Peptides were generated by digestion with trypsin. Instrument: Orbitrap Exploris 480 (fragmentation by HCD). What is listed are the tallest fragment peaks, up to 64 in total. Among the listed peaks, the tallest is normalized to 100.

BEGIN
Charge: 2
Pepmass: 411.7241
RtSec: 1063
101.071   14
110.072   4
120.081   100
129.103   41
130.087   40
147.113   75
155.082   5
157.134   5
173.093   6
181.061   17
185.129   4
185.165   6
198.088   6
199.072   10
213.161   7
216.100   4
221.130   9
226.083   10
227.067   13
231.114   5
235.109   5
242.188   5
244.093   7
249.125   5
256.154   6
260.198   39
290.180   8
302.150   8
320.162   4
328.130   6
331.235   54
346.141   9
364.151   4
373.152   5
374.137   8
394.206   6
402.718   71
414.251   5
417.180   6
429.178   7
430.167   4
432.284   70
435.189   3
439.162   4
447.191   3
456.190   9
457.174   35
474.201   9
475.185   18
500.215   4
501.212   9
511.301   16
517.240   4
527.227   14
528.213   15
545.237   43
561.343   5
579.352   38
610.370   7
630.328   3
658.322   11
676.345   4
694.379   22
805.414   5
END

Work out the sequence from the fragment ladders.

The uncharged mass of the precursor at m/z 411.7241 (2+) is 821.434 Da.

Take water plus a proton (19.018) as the start and read the y series from the C-terminus:
y1 147.113: +128.095 = K
y2 260.198: +113.085 = L/I
y3 331.235: +71.037 = A
y4 432.284: +101.049 = T
y5 579.352: +147.068 = F
y6 694.379: +115.027 = D
From the last y ion to the intact peptide (MH+): 128.06 = Q

Spectrum assigned to QDFTALK (calc. 821.428 Da). The ladders do not distinguish L from I.

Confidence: high, 99%
Assigned peaks: 147.113 = y1+, 260.198 = y2+, 331.235 = y3+, 432.284 = y4+, 579.352 = y5+, 290.180 = y5++, 694.379 = y6+, 244.093 = b2+, 129.103 = y1-H2O+, 130.087 = y1-NH3+, 242.188 = y2-H2O+, 561.343 = y5-H2O+, 226.083 = b2-H2O+, 227.067 = b2-NH3+, 373.152 = b3-H2O+, 374.137 = b3-NH3+, 474.201 = b4-H2O+, 475.185 = b4-NH3+, 545.237 = b5-H2O+, 658.322 = b6-H2O+, 101.071 = a1+, 216.100 = a2+, 402.718 = parent-H2O++, 155.082 = int TA-H2O, 157.134 = int AL-CO, 173.093 = int TA, 185.129 = int AL, 221.130 = int FT-CO, 231.114 = int FT-H2O, 249.125 = int FT, 302.150 = int FTA-H2O, 320.162 = int FTA, 346.141 = int DFT-H2O, 364.151 = int DFT, 435.189 = int DFTA, 120.081 = imm(F)